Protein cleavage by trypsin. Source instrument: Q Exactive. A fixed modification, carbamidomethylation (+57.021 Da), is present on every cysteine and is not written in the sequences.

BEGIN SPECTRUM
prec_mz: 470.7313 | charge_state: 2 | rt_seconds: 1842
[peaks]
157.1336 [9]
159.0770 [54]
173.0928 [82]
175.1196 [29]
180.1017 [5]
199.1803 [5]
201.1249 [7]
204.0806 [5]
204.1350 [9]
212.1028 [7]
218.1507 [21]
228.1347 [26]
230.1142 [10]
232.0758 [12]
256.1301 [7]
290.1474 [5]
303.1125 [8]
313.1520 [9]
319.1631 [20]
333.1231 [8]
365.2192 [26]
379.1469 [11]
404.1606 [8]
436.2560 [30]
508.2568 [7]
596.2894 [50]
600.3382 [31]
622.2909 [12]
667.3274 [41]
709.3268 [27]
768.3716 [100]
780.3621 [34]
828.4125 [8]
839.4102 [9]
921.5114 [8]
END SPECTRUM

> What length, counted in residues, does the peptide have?
Its length is 9 residues.

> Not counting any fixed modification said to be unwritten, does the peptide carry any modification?
Negative.

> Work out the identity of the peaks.
b2 at 173.0928, y2-NH3 at 201.1249, internal AC-CO at 204.0806, y2 at 218.1507, internal AC at 232.0758, b3-H2O at 256.1301, internal ACA at 303.1125, internal TAC at 333.1231, y3 at 365.2192, internal CAF at 379.1469, internal ATAC at 404.1606, y4 at 436.2560, y5 at 596.2894, y6 at 667.3274, y7 at 768.3716, y8 at 839.4102

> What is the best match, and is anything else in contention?
TATACAFAK
Chance of being right: 0.99
Likely also present: SAASNAFDR (2+, m/z 469.72): b2 at 159.0770, y1 at 175.1196, b3 at 230.1142, y2 at 290.1474, y4 at 508.2568, y6 at 709.3268, y7 at 780.3621